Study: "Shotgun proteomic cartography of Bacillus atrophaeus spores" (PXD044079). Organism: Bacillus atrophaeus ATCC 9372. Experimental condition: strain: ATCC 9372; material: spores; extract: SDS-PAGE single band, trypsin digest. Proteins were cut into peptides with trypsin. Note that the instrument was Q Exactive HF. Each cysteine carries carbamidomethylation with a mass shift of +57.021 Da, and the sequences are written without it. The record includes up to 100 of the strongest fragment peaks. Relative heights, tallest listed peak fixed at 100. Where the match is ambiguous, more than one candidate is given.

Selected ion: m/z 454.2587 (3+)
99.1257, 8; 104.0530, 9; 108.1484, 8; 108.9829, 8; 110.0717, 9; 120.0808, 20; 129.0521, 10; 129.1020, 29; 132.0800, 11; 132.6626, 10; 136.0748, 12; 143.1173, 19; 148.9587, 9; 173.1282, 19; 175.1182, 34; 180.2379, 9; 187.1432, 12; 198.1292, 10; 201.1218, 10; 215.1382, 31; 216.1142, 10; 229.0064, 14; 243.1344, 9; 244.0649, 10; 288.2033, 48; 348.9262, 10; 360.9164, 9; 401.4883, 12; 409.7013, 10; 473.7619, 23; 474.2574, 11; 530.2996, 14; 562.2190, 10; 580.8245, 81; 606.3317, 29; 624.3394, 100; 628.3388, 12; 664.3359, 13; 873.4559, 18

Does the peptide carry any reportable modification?
No, none.

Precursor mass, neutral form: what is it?
1359.754 Da, the result of (m/z minus 1.00728) times 3.

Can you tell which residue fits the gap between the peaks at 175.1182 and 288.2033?
The interval measures 113.0851 and matches leucine or isoleucine (L/I), residue mass 113.0841.

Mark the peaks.
175.1182 (y1 +R) | 288.2033 (y2 +I) | 473.7619 (y7^2) | 530.2996 (y8^2 +L) | 580.8245 (y9^2 +T) | 624.3394 (y10^2 +S) | 201.1218 (b2 +LS) | 173.1282 (a2) | 187.1432 (int TL-28) | 215.1382 (int TL) | 243.1344 (int EI) | 104.0530 (M immonium)

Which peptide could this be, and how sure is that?
- LSTLLMREEIR (99%)

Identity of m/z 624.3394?
m/z 624.3394 is due to y10^2, that is, the last 10 residues (STLLMREEIR), charge 2+.

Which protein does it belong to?
PTS fructose transporter subunit IIA (BATR1942_04965, A0ABM5LVH5), residues 120 to 130.